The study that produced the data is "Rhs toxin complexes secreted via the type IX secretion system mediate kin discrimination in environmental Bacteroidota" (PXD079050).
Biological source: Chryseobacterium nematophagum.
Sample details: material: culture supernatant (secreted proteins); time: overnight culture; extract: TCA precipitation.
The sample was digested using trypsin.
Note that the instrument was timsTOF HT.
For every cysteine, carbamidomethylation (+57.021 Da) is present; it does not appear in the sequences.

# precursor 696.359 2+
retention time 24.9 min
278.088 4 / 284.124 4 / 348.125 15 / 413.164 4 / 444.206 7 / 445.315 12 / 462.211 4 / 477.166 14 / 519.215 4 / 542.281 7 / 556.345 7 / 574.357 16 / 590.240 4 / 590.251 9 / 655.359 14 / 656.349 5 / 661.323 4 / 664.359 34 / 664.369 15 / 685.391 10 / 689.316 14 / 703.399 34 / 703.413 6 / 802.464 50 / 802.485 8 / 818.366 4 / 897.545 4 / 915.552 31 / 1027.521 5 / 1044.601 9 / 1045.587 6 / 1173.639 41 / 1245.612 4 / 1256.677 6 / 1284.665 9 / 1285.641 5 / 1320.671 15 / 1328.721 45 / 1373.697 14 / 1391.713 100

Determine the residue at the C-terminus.
That is lysine (K).

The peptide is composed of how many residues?
12 amino acid residues.

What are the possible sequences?
AM(ox)EELVEEGKIK
Confidence: very strong, 99%

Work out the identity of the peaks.
445.315 -> y4 | 574.357 -> y5 | 703.399 -> y6 | 802.464 -> y7 | 915.552 -> y8 | 1044.601 -> y9 | 1173.639 -> y10 | 1320.671 -> y11 | 348.125 -> b3 | 477.166 -> b4 | 590.251 -> b5 | 689.316 -> b6 | 818.366 -> b7 | 1245.612 -> b11 | 556.345 -> y5-18 | 685.391 -> y6-18 | 897.545 -> y8-18 | 1256.677 -> y11-64 | 284.124 -> b3-64 | 661.323 -> a6 | 664.359 -> precursor-64^2+ | 1391.713 -> precursor | 519.215 -> internal M(ox)EEL

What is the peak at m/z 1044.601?
The ion y9 accounts for m/z 1044.601: the last 9 residues (ELVEEGKIK), charge 1+.

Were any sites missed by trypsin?
1; cleavage was missed after K10.